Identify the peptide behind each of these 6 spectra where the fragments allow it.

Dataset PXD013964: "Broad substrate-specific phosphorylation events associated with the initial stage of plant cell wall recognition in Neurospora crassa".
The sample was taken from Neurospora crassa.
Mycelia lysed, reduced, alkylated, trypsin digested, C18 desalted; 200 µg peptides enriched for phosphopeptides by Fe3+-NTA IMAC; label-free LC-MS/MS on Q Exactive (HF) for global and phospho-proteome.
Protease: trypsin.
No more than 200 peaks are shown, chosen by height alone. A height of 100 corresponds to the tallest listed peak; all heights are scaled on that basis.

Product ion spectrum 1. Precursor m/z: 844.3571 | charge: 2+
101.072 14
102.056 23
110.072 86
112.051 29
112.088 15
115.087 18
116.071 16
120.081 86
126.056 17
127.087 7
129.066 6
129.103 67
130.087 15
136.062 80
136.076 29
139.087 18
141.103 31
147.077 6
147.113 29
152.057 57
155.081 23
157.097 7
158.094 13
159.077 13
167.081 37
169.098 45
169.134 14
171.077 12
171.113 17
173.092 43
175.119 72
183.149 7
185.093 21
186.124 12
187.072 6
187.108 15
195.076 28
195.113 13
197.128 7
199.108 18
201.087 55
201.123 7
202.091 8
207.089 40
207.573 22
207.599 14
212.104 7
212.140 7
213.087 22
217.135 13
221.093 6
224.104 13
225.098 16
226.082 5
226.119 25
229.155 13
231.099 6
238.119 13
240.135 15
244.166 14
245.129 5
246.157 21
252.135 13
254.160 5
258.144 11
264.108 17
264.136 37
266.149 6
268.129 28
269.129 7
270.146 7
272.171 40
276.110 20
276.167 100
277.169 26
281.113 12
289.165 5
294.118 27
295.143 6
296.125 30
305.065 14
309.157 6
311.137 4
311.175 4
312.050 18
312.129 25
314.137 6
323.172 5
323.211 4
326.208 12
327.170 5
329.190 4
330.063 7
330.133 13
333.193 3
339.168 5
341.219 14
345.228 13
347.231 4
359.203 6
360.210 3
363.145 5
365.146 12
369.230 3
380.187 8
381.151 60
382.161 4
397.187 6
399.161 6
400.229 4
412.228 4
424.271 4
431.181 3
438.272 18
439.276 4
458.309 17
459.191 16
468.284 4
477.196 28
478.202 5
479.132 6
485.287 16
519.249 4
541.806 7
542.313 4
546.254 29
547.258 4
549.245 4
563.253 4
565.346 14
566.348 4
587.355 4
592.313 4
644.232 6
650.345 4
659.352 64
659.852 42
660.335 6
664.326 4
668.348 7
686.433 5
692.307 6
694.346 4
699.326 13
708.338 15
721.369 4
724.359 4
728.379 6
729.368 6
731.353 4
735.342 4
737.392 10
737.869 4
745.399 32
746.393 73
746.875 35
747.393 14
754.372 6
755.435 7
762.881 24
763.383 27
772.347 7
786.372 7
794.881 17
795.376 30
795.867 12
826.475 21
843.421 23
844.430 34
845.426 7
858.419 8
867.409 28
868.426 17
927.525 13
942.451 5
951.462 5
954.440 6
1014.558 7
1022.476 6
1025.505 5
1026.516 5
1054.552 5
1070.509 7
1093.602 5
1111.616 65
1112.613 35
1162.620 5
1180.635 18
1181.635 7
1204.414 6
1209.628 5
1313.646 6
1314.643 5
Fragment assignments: y1 +R 175.119 | y2 +A 246.157 | y3 +V 345.228 | y4 +L 458.309 | y5 +E 587.355 | y6 +V 686.433 | y9 +TAS(ph) 1025.505 | b3 +SSH 312.129 | b4 +S(ph) 479.132 | y1-NH3 158.094 | y7-H3PO4 755.435 | y8-H3PO4 826.475 | y9-H3PO4 927.525 | y10-H3PO4 1014.558 | y11-H3PO4 1111.616 | y13-H3PO4^2 708.338 | b3-H2O 294.118 | b4-H3PO4 381.151 | a2 147.077 | precursor-H3PO4^2 795.376 | imm E 102.056 | imm H 110.072 | imm R-NH3 112.088 | y9+i 1026.516 | y11-H3PO4+i 1112.613
Best hit: SSHS(ph)PSTAS(ph)VELVAR - 90%; alternatively SSHS(ph)PST(ph)ASVELVAR - 5%
The fragments leave the site open.

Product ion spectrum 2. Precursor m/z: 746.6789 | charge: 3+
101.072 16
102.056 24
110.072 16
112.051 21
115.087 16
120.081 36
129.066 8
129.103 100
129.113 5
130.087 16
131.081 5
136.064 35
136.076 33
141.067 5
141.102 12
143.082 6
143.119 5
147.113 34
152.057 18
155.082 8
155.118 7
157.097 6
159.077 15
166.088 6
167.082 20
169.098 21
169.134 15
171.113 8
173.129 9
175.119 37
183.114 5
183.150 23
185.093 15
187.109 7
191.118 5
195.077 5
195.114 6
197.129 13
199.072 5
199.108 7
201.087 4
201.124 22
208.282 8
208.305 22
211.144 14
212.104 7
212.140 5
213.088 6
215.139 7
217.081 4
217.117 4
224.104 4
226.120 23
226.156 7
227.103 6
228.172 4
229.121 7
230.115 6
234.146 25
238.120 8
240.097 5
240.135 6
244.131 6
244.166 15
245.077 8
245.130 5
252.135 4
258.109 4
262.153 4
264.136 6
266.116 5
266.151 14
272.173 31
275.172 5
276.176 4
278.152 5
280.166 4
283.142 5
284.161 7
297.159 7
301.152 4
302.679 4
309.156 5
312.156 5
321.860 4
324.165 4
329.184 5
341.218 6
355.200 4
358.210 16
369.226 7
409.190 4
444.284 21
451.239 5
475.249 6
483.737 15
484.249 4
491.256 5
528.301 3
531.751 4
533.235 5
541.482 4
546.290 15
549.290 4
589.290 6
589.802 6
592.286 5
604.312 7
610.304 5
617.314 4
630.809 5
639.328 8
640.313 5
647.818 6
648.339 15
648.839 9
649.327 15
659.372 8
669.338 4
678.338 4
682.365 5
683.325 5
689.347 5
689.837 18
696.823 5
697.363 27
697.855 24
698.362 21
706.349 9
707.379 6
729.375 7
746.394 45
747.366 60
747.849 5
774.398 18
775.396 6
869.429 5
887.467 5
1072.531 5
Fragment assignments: y1 +K 147.113 | y2 +Q 275.172 | y4 +AE 475.249 | y5 +A 546.290 | y6 +L 659.372 | y7 +D 774.398 | b4 358.210 | y1-H2O 129.103 | y1-NH3 130.087 | y4-H2O^2 229.121 | b2-NH3 199.108 | imm Q 101.072 | imm E 102.056 | y7+i 775.396
Best hit: KSAAPQTQS(ph)QDEIDLAAEQK - 55%; alternatively KSAAPQT(ph)QSQDEIDLAAEQK - 35%
The fragments leave the site open.

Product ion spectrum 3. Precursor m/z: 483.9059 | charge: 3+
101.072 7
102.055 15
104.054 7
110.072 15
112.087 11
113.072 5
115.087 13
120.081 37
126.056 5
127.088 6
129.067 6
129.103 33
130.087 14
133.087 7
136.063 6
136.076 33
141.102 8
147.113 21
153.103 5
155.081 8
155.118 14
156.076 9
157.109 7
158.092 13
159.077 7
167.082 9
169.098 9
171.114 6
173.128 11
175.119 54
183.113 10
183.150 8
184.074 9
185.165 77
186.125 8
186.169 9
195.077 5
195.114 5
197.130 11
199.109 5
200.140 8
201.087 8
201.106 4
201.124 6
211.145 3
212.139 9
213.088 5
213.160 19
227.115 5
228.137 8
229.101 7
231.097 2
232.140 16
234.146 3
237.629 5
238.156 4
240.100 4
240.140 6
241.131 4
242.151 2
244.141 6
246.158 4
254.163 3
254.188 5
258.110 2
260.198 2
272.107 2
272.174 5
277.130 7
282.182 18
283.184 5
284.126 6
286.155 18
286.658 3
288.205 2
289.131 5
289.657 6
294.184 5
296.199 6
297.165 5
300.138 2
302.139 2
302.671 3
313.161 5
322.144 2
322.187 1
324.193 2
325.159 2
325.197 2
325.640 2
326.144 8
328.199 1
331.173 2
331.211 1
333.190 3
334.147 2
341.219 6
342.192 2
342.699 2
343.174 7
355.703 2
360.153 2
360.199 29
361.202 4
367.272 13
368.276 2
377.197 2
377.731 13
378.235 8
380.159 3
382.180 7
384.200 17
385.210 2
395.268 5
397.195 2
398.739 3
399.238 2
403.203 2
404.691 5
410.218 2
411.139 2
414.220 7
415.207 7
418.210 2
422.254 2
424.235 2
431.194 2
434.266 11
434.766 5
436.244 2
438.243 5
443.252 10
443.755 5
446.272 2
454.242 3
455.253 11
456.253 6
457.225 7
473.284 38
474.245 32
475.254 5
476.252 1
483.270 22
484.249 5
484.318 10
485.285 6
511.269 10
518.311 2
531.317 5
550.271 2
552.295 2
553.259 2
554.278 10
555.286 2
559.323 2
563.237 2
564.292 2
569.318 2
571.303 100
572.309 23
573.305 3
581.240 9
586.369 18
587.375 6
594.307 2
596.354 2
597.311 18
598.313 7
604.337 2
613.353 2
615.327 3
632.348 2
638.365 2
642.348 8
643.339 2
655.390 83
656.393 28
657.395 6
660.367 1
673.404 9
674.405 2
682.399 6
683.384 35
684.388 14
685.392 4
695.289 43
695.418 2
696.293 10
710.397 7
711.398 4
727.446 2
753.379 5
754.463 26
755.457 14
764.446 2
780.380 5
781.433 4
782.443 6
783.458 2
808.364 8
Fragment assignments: y1 +R 175.119 | y2 +A 246.158 | y3 +M 377.197 | y4 +P 474.245 | y4^2 237.629 | y5 +P 571.303 | y5^2 286.155 | b2 +SR 244.141 | b3 +S(ph) 411.139 | b5 +AV 581.240 | b6 +N 695.289 | b7^2 +L 404.691 | y1-H2O 157.109 | y1-NH3 158.092 | y4-NH3 457.225 | y5-NH3 554.278 | b2-NH3 227.115 | b3-H3PO4 313.161 | b4-H3PO4 384.200 | b5-H2O 563.237 | b6-H3PO4 597.311 | b7-H3PO4 710.397 | b7-H3PO4^2 355.703 | b8-H3PO4 781.433 | internal-LAP 282.182 | internal-PMA 300.138 | imm M 104.054 | imm R-NH3 112.087 | internal-LAP+i 283.184 | y5^2+i 286.658 | y5-NH3+i 555.286 | y5+i 572.309 | b6-H3PO4+i 598.313 | b6+i 696.293 | b7-H3PO4+i 711.398
Best hit: SRS(ph)AVNLAPPMAR - 95%
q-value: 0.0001

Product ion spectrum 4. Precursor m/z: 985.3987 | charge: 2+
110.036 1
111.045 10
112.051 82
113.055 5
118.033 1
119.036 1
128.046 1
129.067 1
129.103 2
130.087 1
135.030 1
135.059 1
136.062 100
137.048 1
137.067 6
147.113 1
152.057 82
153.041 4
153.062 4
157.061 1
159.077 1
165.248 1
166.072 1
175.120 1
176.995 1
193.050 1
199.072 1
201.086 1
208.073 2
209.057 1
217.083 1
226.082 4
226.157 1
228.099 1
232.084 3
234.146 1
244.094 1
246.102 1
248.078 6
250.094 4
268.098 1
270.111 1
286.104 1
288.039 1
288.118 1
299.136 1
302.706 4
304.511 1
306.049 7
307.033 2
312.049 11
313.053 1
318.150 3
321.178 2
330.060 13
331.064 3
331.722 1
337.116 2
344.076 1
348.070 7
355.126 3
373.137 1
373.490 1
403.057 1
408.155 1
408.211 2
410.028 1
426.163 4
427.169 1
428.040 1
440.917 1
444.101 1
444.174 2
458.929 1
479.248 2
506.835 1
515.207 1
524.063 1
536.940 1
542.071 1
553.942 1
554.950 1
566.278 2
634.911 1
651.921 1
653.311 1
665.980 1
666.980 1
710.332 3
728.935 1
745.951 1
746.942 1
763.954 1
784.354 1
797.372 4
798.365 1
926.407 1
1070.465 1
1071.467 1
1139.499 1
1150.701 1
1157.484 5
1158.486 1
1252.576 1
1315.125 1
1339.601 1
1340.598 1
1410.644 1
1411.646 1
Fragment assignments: y1 +K 147.113 | y2 +S 234.146 | y3 +S 321.178 | y4 +S 408.211 | y5 +A 479.248 | y6 +S 566.278 | y7 +S 653.311 | y8 +G 710.332 | y9 +S 797.372 | y10 +E 926.407 | y12 +GS 1070.465 | b2 +ES 217.083 | y1-H2O 129.103 | y1-NH3 130.087 | y14-H2O 1252.576 | y15-H3PO4 1339.601 | y16-H3PO4 1410.644 | b2-H2O 199.072 | b3-H2O 286.104 | b4-H2O 373.137 | b5-H2O 444.174 | b6-H2O 515.207 | y12+i 1071.467 | y15-H3PO4+i 1340.598 | y16-H3PO4+i 1411.646
Best hit: ESSSAAS(ph)ISGSESGSSASSSK - 65%; alternatively ESSS(ph)AASISGSESGSSASSSK - 10%; alternatively ESSSAASIS(ph)GSESGSSASSSK - 5%; alternatively ESS(ph)SAASISGSESGSSASSSK - 5%
The fragments leave the site open.

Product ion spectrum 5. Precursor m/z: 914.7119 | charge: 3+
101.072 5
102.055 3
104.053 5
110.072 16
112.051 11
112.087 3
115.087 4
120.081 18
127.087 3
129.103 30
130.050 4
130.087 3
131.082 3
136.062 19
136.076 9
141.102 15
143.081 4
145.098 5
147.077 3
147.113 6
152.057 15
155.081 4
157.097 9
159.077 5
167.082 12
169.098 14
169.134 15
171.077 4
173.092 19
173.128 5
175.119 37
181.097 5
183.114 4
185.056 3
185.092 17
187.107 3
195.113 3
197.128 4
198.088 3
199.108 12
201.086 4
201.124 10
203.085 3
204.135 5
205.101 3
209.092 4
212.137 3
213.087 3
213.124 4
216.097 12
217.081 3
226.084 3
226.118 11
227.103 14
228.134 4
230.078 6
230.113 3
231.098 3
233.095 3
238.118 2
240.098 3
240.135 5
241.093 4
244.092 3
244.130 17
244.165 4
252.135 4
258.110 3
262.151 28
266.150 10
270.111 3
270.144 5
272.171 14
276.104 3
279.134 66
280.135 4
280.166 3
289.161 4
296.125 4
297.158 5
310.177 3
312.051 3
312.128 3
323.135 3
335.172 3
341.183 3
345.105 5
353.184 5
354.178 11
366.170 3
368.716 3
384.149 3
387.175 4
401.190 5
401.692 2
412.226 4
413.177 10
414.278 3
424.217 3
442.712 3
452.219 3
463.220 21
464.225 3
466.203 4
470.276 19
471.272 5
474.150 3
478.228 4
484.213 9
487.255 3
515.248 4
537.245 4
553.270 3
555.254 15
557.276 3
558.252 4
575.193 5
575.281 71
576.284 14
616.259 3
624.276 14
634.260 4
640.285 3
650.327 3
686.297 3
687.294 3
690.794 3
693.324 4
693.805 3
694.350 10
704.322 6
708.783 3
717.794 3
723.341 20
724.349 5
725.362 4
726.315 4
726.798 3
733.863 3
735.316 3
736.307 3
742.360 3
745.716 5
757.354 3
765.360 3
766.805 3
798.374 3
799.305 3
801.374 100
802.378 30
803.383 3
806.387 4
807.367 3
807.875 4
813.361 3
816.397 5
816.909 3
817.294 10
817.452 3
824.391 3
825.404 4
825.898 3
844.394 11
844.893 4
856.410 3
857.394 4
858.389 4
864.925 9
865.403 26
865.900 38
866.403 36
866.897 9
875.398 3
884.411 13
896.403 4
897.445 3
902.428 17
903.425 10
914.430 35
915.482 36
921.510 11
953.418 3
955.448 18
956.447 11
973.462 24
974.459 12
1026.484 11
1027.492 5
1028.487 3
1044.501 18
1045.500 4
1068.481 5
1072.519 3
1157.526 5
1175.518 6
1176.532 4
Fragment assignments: y1 +R 175.119 | y2 +S 262.151 | y4 +SE 478.228 | y5 +P 575.281 | y6 +E 704.322 | y7 +P 801.374 | y7^2 401.190 | y8 +T 902.428 | y9 +A 973.462 | y10 +A 1044.501 | y11 +M 1175.518 | b3 +SSH 312.128 | b4 +T 413.177 | b5 +A 484.213 | b6 +A 555.254 | y5-H2O 557.276 | y5-NH3 558.252 | y5-H2O^2 279.134 | y6-NH3 687.294 | y8-H2O 884.411 | y8-H2O^2 442.712 | y9-H2O 955.448 | y10-H2O 1026.484 | y11-H2O 1157.526 | b4-H2O^2 198.088 | b5-H2O 466.203 | b6-H2O 537.245 | b7-H3PO4 624.276 | b8-H3PO4 723.341 | b9-H3PO4 824.391 | b10-H3PO4 953.418 | b15-H3PO4^2 735.316 | a2 147.077 | internal-AA-CO 115.087 | internal-AA 143.081 | internal-TA-CO 145.098 | internal-TA-H2O 155.081 | internal-PS-CO 157.097 | internal-PS-H2O 167.082 | internal-TA 173.092 | internal-VT-CO 173.128 | internal-TP-H2O 181.097 | internal-VT-H2O 183.114 | internal-PS 185.092 | internal-TP 199.108 | internal-VT 201.124 | internal-MA 203.085 | internal-TM-CO 205.101 | internal-PE-H2O 209.092 | internal-TE-H2O 213.087 | internal-SE 217.081 | internal-TAA-H2O 226.118 | internal-PE 227.103 | internal-DN 230.078 | internal-TE 231.098 | internal-TM 233.095 | internal-TAA 244.130 | internal-ATP-H2O 252.135 | internal-ATP 270.144 | internal-AATP 341.183 | internal-DND 345.105 | internal-EDND 474.150 | imm E 102.055 | imm M 104.053 | imm H 110.072 | imm R-NH3 112.087 | y7^2+i 401.692 | y5+i 576.284 | b8-H3PO4+i 724.349 | y7+i 802.378 | y7+2i 803.383 | y8+i 903.425 | y9-H2O+i 956.447 | y9+i 974.459 | y10-H2O+i 1027.492 | y10-H2O+2i 1028.487 | y10+i 1045.500
Best hit: SSHTAAS(ph)VTEDNDATMAATPEPSESR - 65%; alternatively SSHTAASVTEDNDAT(ph)MAATPEPSESR - 15%; alternatively SSHTAASVT(ph)EDNDATMAATPEPSESR - 15%
The fragments leave the site open.

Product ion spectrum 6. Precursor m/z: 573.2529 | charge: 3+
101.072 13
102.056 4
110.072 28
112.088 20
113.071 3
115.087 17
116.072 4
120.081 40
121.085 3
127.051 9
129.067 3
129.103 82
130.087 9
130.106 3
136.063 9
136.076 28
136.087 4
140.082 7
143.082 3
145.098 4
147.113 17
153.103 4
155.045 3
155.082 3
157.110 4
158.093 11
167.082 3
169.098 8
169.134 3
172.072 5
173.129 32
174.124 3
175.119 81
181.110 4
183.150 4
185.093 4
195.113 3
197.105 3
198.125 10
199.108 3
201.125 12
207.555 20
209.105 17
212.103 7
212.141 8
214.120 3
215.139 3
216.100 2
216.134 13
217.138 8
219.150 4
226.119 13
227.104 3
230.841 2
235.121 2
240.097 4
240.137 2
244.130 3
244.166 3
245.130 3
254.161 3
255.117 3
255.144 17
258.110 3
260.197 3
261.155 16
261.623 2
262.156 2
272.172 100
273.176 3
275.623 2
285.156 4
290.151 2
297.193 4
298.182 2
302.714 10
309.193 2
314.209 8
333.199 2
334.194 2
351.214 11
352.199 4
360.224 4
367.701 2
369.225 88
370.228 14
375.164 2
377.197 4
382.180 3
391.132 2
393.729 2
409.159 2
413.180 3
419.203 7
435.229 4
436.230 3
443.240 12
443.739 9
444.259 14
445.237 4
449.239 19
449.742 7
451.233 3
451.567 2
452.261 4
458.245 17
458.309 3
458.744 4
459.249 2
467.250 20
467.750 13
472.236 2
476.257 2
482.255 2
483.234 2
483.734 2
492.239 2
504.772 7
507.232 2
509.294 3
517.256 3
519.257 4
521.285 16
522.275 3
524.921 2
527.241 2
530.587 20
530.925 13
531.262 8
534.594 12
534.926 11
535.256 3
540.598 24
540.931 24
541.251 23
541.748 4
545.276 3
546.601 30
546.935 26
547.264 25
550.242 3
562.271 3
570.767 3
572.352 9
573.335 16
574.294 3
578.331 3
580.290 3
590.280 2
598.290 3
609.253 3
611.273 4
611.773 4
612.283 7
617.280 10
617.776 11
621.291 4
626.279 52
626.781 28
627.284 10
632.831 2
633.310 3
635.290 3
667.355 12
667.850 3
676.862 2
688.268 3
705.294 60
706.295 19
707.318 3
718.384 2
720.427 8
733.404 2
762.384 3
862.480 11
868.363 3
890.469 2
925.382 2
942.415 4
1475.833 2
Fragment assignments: y1 +R 175.119 | y2 +P 272.172 | y3 +P 369.225 | y4 +T(ph) 550.242 | y4^2 275.623 | y8^2 507.232 | b2 +GN 172.072 | b6 705.294 | b7 +Y 868.363 | b8 +G 925.382 | y1-H2O 157.110 | y1-NH3 158.093 | y2-H2O 254.161 | y2-NH3 255.144 | y3-H2O 351.214 | y3-NH3 352.199 | y4-H3PO4 452.261 | y8-H3PO4^2 458.245 | b2-NH3 155.045 | b6-NH3 688.268 | b11-H3PO4^2 626.279 | precursor-H3PO4^3 540.598 | internal-PP 195.113 | internal-DRF 419.203 | imm R-NH3 112.088 | imm F 120.081 | imm Y 136.076 | imm F+i 121.085 | y2+i 273.176 | y3+i 370.228 | y8-H3PO4^2+i 458.744 | y8-H3PO4^2+2i 459.249 | precursor-H3PO4^3+i 540.931 | b11-H3PO4^2+i 626.781 | b11-H3PO4^2+2i 627.284 | b6+i 706.295
Best hit: GNDRFDYGRST(ph)PPR - 98%
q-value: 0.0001